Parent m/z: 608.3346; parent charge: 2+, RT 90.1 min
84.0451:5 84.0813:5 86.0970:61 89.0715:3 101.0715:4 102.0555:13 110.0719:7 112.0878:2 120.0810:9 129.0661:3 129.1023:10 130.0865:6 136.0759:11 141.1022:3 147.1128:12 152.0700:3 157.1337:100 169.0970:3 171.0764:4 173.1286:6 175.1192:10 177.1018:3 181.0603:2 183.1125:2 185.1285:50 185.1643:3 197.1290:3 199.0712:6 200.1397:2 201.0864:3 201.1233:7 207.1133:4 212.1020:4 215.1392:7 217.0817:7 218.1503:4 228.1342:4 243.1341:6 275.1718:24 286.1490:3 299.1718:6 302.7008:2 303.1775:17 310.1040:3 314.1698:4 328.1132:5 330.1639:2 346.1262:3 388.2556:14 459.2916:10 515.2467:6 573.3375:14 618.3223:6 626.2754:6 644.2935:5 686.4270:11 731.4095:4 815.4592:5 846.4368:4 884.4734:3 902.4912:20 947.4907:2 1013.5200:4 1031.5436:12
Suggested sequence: ALESELNAIGAK, 0.99
Molecular formula: C52H90N14O19
Monoisotopic mass: 1214.6507 Da
Precursor error: +3.3 ppm
Precursor neutral mass: 1214.655 Da
Residues whose order the peaks leave open: A1-L2
Assignments: imm. E-H2O 84.0451; imm. K-NH3 84.0813; imm. L/I 86.0970; int(GA-CO) 101.0715; imm. E 102.0555; int(GA) 129.0661; y1-H2O 129.1023; y1-NH3 130.0865; y1 147.1128; a2 157.1337; b2 185.1285; int(ES-H2O) 199.0712; y2-H2O 200.1397; y2-NH3 201.1233; int(LE-CO) 215.1392; int(ES) 217.0817; y2 218.1503; int(LN) 228.1342; int(LE) 243.1341; y3 275.1718; int(LNA) 299.1718; b3 314.1698; int(ESE-H2O) 328.1132; int(LES) 330.1639; int(ESE) 346.1262; y4 388.2556; y5 459.2916; y6 573.3375; y7 686.4270; y8 815.4592; y9-H2O 884.4734; y9 902.4912; y10-H2O 1013.5200; y10 1031.5436

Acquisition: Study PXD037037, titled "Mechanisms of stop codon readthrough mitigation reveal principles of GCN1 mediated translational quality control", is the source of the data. Species in the dataset: Caenorhabditis elegans and Homo sapiens. Proteins were digested with trypsin. Fragmentation by HCD; spectra measured on Q Exactive HF.